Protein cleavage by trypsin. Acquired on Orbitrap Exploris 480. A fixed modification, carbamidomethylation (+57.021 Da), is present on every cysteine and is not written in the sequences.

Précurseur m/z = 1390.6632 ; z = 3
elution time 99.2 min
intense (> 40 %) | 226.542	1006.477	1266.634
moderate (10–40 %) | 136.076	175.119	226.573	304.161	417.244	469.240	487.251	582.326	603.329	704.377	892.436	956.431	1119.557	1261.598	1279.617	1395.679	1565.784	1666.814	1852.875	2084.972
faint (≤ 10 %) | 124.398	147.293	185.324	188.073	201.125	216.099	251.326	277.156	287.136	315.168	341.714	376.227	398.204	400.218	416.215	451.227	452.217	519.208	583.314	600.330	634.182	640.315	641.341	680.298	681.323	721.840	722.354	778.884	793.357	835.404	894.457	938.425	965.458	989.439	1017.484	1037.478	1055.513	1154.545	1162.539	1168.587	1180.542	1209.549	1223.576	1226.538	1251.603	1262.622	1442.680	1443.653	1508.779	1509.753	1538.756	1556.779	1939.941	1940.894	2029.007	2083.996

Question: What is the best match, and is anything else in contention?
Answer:
  SLNTAIGGSTDYVYLVVSDMGSSGETGLEFINGMTWLER	0.99

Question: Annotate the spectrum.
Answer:
y(1): 175.119
y(2): 304.161
y(3): 417.244
y(4): 603.329
y(5): 704.377
y(6): 835.404
y(7): 892.436
y(8): 1006.477
y(9): 1119.557
y(10): 1266.634
y(11): 1395.679
y(12): 1508.779
y(13): 1565.784
y(14): 1666.814
y(16): 1852.875
y(17): 1939.941
y(19): 2083.996
b(2): 201.125
b(3): 315.168
b(4): 416.215
b(5): 487.251
b(6): 600.330
b(11): 1017.484
b(12): 1180.542
b(13): 1279.617
b(14): 1442.680
y(2)-NH3: 287.136
y(3)-NH3: 400.218
y(8)-NH3: 989.439
b(4)-H2O: 398.204
b(5)-H2O: 469.240
b(6)-H2O: 582.326
b(6)-NH3: 583.314
b(12)-H2O: 1162.539
b(13)-H2O: 1261.598
b(15)-NH3: 1538.756
internal-NT: 216.099
internal-YL: 277.156
imm. Y: 136.076

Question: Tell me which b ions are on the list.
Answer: b2, b3, b4, b5, b6, b11, b12, b13 and b14.

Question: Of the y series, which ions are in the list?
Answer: y1, y2, y3, y4, y5, y6, y7, y8, y9, y10, y11, y12, y13, y14, y16, y17 and y19.